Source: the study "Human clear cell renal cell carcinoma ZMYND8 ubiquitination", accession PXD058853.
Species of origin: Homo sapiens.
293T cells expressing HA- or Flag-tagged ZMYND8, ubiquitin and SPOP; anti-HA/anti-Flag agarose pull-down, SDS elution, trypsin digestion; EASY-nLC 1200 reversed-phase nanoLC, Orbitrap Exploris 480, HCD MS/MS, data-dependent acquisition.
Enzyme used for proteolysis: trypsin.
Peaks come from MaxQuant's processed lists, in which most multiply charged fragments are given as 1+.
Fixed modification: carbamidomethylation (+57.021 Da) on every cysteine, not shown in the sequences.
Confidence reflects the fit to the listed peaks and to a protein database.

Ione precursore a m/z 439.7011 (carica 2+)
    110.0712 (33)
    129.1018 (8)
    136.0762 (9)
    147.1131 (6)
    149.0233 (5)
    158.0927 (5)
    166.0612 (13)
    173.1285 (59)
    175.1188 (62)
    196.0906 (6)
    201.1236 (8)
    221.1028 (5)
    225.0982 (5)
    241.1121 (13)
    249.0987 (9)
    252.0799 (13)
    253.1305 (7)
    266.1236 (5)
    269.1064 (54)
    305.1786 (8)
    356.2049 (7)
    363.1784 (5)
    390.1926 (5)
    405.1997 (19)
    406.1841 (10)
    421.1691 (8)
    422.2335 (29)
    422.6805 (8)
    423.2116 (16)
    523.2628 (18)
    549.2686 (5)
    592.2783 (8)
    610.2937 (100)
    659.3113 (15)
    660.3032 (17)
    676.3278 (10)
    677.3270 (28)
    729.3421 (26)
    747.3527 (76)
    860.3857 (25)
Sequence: MHSGYQR (98%)
Mods: none
Calculated monoisotopic mass: 877.3865 Da
Precursor error: +1.3 ppm
Share of listed intensity explained: 53%
Backbone bonds with an ion: 4 of 6
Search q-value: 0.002
Source protein: RNA-binding protein 14 (RBM14, Q96PK6)
Protein's organism: Homo sapiens
Measured neutral mass: 877.388 Da
Cleavage: one end was not made by the enzyme
Residues whose order the peaks leave open: G4-Q6
Ions assigned: 110.0712 immonium H, 136.0762 immonium Y, 158.0927 y1-NH3, 175.1188 y1, 225.0982 internal-HS, 241.1121 a2, 269.1064 b2, 523.2628 y4, 592.2783 y5-H2O, 610.2937 y5, 729.3421 y6-H2O, 747.3527 y6